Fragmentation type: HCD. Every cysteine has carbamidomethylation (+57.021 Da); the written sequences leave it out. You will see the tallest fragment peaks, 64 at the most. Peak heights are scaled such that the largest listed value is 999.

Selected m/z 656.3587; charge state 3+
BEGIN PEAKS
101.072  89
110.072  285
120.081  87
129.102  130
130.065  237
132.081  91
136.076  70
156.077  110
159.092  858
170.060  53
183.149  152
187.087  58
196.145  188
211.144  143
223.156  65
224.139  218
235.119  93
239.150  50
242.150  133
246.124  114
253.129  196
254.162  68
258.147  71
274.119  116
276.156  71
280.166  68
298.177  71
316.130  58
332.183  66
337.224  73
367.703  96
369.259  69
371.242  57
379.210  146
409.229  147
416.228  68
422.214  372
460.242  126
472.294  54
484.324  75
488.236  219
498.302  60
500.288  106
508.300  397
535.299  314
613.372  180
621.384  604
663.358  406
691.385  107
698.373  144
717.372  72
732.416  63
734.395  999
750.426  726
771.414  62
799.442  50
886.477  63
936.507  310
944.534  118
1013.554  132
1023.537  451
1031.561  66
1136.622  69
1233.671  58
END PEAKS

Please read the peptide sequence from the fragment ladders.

The neutral mass is 1966.054 Da for the 3+ precursor at m/z 656.3587.

y-ion series, C-terminus onward, starting at 19.018 (water plus a proton):
y1 156.077: +137.059 = H
y2 253.129: +97.052 = P
y3 409.229: +156.100 = R
y4 508.300: +99.071 = V
y5 621.384: +113.084 = L/I
y6 750.426: +129.042 = E
y7 936.507: +186.081 = W
y8 1023.537: +87.030 = S
y9 1136.622: +113.085 = L/I
y10 1233.671: +97.049 = P
The last y ion falls 733.39 short of MH+, which corresponds to unidentified residues

We read the b series from the N-terminus, starting from a proton (1.007):
b? 422.214: +421.207 = unidentified residues
b? 535.299: +113.085 = L/I
b? 663.358: +128.059 = Q
b? 734.395: +71.037 = A
b? 944.534: +210.139 = perhaps L/I + P (order unknown)
b? 1031.561: +87.027 = S

Result: [421.207]LQAPLSWELVRPH, incomplete where a mass is shown. Mass does not tell L from I, so L stands for either.

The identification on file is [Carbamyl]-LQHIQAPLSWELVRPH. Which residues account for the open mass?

- [Carbamyl]-LQH: calculated 421.207, observed 421.207
Whole peptide: calculated 1966.054 Da, measured 1966.054.

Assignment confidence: near certain
Marked peaks: 101.072: immonium Q; 110.072: immonium H; 129.102: a1; 156.077: y1; 159.092: immonium W; 183.149: int. PL-CO; 211.144: int. PL; 235.119: y2-H2O; 242.150: int. IQ; 246.124: int. SW-CO; 253.129: y2; 254.162: int. RP; 274.119: int. SW; 280.166: int. PLS-H2O; 298.177: int. PLS; 316.130: int. WE; 332.183: b5 2+; 367.703: b6 2+; 369.259: int. LVR; 379.210: int. QHI; 409.229: y3; 416.228: b7 2+; 422.214: b3; 460.242: y7-NH3 2+; 498.302: int. ELVR; 508.300: y4; 535.299: b4; 621.384: y5; 663.358: b5; 717.372: b6-NH3; 732.416: y6-H2O; 734.395: b6; 750.426: y6; 771.414: b13-NH3 2+; 936.507: y7; 944.534: b8; 1013.554: b9-H2O; 1023.537: y8; 1031.561: b9; 1136.622: y9; 1233.671: y10